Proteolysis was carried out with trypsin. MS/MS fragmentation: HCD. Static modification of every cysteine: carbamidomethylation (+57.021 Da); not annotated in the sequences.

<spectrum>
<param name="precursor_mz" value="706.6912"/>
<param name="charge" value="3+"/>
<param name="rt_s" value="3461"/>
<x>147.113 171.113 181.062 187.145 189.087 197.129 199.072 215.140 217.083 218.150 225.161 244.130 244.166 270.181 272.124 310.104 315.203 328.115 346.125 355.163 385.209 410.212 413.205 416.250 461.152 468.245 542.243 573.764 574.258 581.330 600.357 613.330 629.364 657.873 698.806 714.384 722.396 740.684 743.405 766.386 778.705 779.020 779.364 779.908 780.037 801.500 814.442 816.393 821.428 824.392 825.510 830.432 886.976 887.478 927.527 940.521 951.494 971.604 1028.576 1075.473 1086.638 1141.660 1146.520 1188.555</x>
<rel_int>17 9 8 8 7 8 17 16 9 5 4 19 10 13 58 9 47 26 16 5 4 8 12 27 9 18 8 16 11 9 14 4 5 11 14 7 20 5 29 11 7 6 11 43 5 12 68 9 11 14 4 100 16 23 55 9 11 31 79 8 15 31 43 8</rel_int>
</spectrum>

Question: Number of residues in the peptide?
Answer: 19 amino acid residues.

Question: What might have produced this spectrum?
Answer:
  ESEITDEDIDGILERGAKK (secure, 99%)

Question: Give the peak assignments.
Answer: y1 147.113; a2 189.087; b2-H2O 199.072; b2 217.083; b3-H2O 328.115; b3 346.125; internal TDED 461.152; b5-H2O 542.243; y11^2+ 600.357; y12^2+ 657.873; y13^2+ 722.396; y14^2+ 779.908; y7 801.500; y15-H2O^2+ 821.428; y15^2+ 830.432; y16^2+ 886.976; y16^2+ 13C 887.478; y17^2+ 951.494; y9 971.604; y10 1086.638